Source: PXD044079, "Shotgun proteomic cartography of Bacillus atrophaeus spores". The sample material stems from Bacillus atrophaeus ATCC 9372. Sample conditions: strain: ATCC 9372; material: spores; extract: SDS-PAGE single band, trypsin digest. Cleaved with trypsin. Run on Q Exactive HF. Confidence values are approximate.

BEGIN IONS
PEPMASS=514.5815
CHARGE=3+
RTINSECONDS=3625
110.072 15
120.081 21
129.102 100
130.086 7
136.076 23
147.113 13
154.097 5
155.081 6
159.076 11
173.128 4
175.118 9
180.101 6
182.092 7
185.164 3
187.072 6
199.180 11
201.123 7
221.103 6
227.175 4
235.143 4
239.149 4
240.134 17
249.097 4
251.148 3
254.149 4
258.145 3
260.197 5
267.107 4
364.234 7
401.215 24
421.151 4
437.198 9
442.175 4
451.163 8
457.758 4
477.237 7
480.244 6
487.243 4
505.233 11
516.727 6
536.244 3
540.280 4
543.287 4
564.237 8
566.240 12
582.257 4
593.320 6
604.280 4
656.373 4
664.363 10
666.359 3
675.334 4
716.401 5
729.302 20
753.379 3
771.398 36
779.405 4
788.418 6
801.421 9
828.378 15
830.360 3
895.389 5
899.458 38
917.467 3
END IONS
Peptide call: EHSDLVEKYFM(ox)K (confidence 90%)
Elemental formula: C69H104N16O22S; Calculated monoisotopic mass: 1540.7232 Da; Error: -0.3 ppm; Backbone bonds with an ion: 4 of 11; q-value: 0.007; Organism: Bacillus atrophaeus; Residues the ladder does not order: E1-H2, S3-L5, V6-K8, Y9-M11
Ion assignments:
129.10 → y1-H2O
136.08 → Imm-Y
120.08 → Imm-F
110.07 → Imm-H
147.11 → y1
564.24 → b5-H2O
451.16 → b4-H2O
130.09 → y1-NH3
604.28 → y4
267.11 → b2
582.26 → b5
540.28 → y4-CH4SO
249.10 → b2-H2O
Likely co-fragmented peptide: LLHAIFGEK, charge 2, m/z 514.30; its peaks: b2 227.18, b3 364.23, y4 480.24, y6 664.36, y7 801.42